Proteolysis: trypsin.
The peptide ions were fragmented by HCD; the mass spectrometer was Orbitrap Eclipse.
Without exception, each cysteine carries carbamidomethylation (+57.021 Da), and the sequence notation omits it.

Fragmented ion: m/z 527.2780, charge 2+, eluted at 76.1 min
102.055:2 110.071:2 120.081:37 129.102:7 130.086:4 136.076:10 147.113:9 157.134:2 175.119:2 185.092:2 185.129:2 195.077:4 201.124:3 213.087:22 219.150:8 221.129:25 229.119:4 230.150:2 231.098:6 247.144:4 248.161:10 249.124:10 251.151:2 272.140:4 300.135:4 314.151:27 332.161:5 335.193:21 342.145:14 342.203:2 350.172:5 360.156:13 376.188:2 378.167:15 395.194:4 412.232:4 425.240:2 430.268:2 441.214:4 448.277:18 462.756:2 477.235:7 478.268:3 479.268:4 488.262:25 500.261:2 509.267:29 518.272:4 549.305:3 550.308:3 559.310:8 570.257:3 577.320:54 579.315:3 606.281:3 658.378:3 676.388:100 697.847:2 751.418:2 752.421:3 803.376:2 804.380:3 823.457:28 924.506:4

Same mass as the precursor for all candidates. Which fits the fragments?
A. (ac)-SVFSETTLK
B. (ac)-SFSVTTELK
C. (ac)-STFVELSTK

Chosen: C ((ac)-STFVELSTK).

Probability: 99%
Fragment annotation:
676.388 y6
577.320 y5
120.081 imm(F)
823.457 y7
221.129 TF-CO internal
213.087 b2-H2O
335.193 y3
448.277 y4
378.167 b3
360.156 b3-H2O
249.124 TF internal
248.161 y2
147.113 y1
559.310 y5-H2O
219.150 FV-CO internal
129.102 y1-H2O
477.235 b4
231.098 b2
350.172 a3
229.119 VE internal
247.144 FV internal
412.232 y7^2
924.506 y8
518.272 precursor-H2O^2
130.086 y1-NH3
606.281 b5
658.378 y6-H2O
201.124 LS internal
376.188 FVE internal
462.756 y8^2
102.055 a1
342.203 VEL internal
230.150 y2-H2O
430.268 y4-H2O